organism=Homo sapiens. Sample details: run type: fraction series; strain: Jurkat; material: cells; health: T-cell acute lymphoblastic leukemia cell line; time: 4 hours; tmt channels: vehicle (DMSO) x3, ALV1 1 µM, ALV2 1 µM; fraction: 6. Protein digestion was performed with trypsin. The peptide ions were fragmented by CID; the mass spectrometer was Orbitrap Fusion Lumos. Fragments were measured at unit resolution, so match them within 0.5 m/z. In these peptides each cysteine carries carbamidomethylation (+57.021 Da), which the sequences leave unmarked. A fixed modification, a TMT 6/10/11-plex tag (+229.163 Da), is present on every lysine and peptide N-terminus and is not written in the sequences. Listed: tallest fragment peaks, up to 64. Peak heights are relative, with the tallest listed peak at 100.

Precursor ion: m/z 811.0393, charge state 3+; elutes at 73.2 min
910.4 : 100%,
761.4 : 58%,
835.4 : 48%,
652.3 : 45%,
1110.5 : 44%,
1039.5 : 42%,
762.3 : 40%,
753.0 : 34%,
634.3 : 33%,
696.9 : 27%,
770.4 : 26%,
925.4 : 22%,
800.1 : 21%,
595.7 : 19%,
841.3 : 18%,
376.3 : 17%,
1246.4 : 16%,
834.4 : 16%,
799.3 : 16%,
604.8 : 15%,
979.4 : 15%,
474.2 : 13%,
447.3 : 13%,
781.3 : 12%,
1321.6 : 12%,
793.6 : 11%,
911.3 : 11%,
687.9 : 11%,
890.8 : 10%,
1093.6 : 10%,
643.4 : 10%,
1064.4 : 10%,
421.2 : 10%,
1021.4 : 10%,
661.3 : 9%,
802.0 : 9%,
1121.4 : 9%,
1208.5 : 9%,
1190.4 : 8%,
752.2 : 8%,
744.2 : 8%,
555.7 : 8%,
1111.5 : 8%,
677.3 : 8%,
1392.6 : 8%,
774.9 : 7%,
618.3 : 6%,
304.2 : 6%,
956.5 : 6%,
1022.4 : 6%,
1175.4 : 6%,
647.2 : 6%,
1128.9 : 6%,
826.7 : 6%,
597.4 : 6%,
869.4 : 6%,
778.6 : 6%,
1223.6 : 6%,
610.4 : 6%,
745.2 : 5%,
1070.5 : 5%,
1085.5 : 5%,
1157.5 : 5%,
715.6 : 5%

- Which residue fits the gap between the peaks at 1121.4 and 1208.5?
  Taking the difference yields 87.1, in agreement with serine (S), residue mass 87.0.

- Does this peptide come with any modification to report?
  The answer is no.

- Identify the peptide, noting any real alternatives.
  DGSEYEPNSLANYQCGLER [confident]

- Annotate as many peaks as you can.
  y2 = 304.2, y4 = 474.2, y9²⁺ = 555.7, b9-H2O²⁺ = 595.7, b9²⁺ = 604.8, b4 = 618.3, y5 = 634.3, b10-H2O²⁺ = 652.3, b10²⁺ = 661.3, b11-H2O²⁺ = 687.9, b11²⁺ = 696.9, y13²⁺ = 761.4, y6 = 762.3, b5 = 781.3, b13²⁺ = 835.4, b6 = 910.4, b6 iso1 = 911.3, y7 = 925.4, b15²⁺ or a7 = 979.4, y8-H2O = 1021.4, y8 = 1039.5, b17²⁺ = 1064.4, y9 = 1110.5, y9 iso1 = 1111.5, b8 = 1121.4, b18²⁺ = 1128.9, b9 = 1208.5, y10 = 1223.6, b10 = 1321.6, b11 = 1392.6

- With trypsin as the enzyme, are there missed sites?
  No.

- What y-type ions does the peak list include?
  y2, y4, y5, y6, y7, y8, y9, y10 and y13.

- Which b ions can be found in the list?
  b4, b5, b6, b8, b9, b10, b11, b13, b17 and b18.